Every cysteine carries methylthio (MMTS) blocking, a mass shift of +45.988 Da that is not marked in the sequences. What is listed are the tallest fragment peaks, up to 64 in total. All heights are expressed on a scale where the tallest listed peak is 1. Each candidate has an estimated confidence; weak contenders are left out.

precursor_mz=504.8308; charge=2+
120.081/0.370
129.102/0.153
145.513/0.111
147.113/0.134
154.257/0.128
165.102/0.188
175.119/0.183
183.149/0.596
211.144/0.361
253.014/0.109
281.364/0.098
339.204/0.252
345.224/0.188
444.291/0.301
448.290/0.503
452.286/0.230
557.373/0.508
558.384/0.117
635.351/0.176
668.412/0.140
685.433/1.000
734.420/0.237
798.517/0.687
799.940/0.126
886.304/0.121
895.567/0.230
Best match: LPLQIVGLR, 99%
Formula: C47H85N13O11
Matched intensity: 71%
Backbone bonds with an ion: 7 of 8
From protein: non-specific serine/threonine protein kinase (Mp_1g27720, A0AAF6AUY6)
Location: 202-210
Organism: Marchantia polymorpha
Residues whose order the peaks leave open: G7-L8
Fragment matches:
y1 +R 175.119
y3 +GL 345.224
y4 +V 444.291
y5 +I 557.373
y6 +Q 685.433
y7 +L 798.517
y8 +P 895.567
y8++ 448.290
b2 +LP 211.144
b4 +LQ 452.286
y6-NH3 668.412
a2 183.149
PLQ internal 339.204

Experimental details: The analysed material came from Marchantia polymorpha. The proteins had been digested by trypsin. Instrument used: Orbitrap Exploris 480. Fragmentation used: HCD.